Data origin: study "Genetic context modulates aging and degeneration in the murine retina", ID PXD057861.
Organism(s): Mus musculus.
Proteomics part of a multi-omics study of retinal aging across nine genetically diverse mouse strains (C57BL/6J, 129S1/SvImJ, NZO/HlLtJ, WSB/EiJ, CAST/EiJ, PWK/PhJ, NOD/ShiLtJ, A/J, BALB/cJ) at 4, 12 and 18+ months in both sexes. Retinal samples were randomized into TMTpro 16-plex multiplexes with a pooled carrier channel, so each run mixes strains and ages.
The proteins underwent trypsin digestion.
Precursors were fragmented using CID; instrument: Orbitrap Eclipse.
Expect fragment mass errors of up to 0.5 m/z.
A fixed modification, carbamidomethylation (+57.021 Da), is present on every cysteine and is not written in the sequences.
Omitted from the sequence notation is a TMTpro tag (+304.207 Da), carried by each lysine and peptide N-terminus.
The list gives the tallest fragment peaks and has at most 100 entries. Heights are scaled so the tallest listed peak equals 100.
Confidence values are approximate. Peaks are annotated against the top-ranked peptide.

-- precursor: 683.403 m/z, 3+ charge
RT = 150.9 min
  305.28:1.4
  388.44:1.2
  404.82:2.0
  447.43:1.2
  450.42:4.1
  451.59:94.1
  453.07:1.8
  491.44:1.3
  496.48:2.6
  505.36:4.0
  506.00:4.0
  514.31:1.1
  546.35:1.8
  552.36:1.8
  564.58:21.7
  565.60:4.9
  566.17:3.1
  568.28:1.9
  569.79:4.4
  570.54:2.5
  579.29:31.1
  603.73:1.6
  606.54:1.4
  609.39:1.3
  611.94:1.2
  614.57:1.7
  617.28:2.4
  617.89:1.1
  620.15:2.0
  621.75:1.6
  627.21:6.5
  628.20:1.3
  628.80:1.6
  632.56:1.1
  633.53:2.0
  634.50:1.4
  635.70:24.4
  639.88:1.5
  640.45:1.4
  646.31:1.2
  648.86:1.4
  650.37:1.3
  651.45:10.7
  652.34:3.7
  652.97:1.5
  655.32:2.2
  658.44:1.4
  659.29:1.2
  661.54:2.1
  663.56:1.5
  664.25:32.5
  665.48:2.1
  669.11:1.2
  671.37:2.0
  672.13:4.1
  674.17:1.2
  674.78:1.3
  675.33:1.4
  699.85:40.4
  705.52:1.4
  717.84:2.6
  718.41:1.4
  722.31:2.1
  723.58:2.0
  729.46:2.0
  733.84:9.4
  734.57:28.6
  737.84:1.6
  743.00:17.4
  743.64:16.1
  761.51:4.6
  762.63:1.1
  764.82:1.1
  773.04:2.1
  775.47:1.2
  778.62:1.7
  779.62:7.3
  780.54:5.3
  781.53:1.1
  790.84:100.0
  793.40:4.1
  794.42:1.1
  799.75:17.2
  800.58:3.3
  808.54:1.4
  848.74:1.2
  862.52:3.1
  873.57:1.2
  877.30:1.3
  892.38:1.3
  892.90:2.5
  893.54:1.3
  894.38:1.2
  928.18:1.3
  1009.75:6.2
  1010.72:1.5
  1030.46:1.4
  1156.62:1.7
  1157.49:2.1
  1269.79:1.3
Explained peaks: 451.59 [y1] | 496.48 [b6-H2O++] | 505.36 [b6++] | 564.58 [y2] | 565.60 [y2 isotope] | 579.29 [b7++] | 633.53 [y3-H2O] | 635.70 [b8++] | 651.45 [y3 or y9++] | 664.25 [b9++] | 699.85 [b10++] | 743.00 [b11++] | 779.62 [y5] | 790.84 [b12-H2O++] | 799.75 [b12++] | 862.52 [b5] | 892.90 [y6] | 1009.75 [b6] | 1010.72 [b6 isotope]
Possible sequences:
1) SEIIDFFLGASLK | confident, 99%
Molecular formula: C84[13C]14H156N16[15N]4O26 | Theoretical neutral mass: 2047.1851 Da | Backbone bonds with an ion: 8 of 12 | Neutral mass: 2047.187 Da | Peptide ends: one end was not made by the enzyme | Order taken from the database: S1-D5